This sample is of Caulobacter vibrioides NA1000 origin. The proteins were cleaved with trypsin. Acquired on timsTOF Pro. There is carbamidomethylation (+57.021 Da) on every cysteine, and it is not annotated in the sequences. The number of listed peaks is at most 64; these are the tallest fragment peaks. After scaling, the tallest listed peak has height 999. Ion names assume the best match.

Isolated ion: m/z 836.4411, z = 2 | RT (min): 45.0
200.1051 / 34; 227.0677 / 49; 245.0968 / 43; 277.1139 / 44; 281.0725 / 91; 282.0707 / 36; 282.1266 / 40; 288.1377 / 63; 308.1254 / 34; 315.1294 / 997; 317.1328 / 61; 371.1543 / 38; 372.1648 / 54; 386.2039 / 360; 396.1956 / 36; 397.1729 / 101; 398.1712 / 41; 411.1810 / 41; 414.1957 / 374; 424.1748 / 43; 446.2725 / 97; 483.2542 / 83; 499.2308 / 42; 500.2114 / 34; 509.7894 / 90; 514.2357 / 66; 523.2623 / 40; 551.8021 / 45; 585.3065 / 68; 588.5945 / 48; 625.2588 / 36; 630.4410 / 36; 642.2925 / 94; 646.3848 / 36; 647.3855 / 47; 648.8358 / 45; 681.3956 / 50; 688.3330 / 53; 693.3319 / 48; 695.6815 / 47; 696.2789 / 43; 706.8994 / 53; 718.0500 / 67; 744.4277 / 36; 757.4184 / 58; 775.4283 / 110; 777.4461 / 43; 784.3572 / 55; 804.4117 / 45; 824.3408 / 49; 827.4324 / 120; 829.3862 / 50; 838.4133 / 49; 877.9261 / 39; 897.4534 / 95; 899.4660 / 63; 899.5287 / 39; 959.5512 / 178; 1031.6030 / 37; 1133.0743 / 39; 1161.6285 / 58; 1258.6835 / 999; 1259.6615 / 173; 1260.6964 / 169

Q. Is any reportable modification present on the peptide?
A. The answer is no.

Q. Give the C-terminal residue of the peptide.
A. Arginine (R).

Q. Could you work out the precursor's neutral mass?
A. A neutral mass of 1670.868 Da follows from (m/z − 1.00728) × 2.

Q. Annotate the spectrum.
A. y4 at 446.2725, y6 +TV at 646.3848, y7 +E at 775.4283, y9 +AL at 959.5512, y11 +MA at 1161.6285, y12 +P at 1258.6835, b2 +AQ at 200.1051, b3 +D at 315.1294, b4 +V at 414.1957, b6 +PM at 642.2925, b8 +AA at 784.3572, b9 +L at 897.4534, y7-18 at 757.4184, b4-17 at 397.1729, b6-17 at 625.2588, a4 at 386.2039, precursor-18^2+ at 827.4324

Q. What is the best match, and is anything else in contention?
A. AQDVPMAALETVASLR
Chance of being right: 0.99

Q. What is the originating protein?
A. N-methylhydantoinase HyuB (CCNA_02454, A0A0H3C9T9), residues 520 to 535.

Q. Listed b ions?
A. b2, b3, b4, b6, b8 and b9.